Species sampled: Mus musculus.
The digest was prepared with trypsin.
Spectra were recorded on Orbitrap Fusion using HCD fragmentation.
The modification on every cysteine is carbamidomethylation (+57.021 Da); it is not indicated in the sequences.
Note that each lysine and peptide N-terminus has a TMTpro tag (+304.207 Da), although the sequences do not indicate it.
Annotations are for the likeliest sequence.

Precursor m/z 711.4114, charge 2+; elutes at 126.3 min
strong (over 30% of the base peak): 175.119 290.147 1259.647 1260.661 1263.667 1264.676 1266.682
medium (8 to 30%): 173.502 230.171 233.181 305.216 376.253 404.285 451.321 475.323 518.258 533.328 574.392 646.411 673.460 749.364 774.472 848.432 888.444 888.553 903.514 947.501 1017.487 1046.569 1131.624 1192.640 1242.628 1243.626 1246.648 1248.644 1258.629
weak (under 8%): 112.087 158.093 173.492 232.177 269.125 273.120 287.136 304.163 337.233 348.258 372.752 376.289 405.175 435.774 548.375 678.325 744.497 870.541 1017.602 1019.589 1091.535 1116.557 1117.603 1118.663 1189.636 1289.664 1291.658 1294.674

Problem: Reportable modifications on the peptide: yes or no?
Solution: No, none.

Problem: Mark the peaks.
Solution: 175.119 y1, 947.501 y8, 574.392 b3, 475.323 b2, 848.432 y7, 305.216 whole tag, 158.093 y1-NH3, 1019.589 b7, 112.087 imm(R-NH3), 287.136 y2-NH3, 1118.663 b8, 304.163 y2

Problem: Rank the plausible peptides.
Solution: GLVPSNFVER
How sure: 0.98